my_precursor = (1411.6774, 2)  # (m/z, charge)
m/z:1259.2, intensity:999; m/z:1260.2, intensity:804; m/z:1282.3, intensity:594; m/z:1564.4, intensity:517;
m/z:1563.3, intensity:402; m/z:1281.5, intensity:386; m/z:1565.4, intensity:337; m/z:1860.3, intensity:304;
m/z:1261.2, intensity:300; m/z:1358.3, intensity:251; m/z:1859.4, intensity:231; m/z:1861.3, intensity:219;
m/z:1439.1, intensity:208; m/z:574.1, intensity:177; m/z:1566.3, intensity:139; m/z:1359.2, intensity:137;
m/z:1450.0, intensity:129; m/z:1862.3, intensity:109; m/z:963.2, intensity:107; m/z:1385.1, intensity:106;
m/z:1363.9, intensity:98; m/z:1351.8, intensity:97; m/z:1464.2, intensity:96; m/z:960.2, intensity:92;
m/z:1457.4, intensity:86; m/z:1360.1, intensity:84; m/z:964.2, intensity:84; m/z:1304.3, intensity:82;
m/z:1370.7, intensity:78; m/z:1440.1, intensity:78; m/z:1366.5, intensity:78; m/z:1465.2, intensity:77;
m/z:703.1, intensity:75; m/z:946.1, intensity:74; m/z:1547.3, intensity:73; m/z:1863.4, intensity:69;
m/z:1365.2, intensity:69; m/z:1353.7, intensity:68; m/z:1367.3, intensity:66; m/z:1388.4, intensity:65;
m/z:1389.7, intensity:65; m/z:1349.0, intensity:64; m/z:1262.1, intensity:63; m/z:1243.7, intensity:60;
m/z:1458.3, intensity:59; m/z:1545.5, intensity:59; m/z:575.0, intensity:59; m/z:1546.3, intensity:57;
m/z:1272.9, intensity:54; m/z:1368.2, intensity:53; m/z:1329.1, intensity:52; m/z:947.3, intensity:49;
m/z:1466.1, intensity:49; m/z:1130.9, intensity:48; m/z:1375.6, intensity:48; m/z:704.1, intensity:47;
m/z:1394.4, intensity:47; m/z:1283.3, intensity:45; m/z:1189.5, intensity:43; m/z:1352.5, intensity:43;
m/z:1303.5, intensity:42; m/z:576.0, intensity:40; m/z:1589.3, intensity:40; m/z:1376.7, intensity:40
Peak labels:
- y5, 574.1
- y9, 960.2
- y12 +PSD, 1259.2
- y13 +V, 1358.3
- y14 +V, 1457.4
- y24++, 1281.5
- b8, 963.2
- b12, 1365.2
- b13 +V, 1464.2
- b14 +V, 1563.3
- b8-NH3, 946.1
- b14-H2O, 1545.5
- y5 13C, 575.0
- b8-NH3 13C, 947.3
- y12 13C, 1260.2
- y13 13C, 1359.2
- y14 13C, 1458.3
- b13 13C, 1465.2
Likeliest peptide: LFPC[+57.0215]LFGQPSSMVVPSDSEGLPSDQK
ID confidence: 0.90
Molecular formula: C124H192N30O41S2 | Calculated monoisotopic mass: 2821.3303 Da | Intensity explained: 43% | Bond coverage: 7 of 25 | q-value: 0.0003 | Measured neutral mass: 2821.340 Da | Order not shown by the fragments: L1-F2, P3-Q8, P9-M12, P15-D17, S18-L21, P22-K26

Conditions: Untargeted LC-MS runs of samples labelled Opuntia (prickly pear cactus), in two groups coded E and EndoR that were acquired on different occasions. Peptides were produced with trypsin as the protease. Fragmentation method: CID. Fragment masses are of low resolution, good to about 0.5 m/z.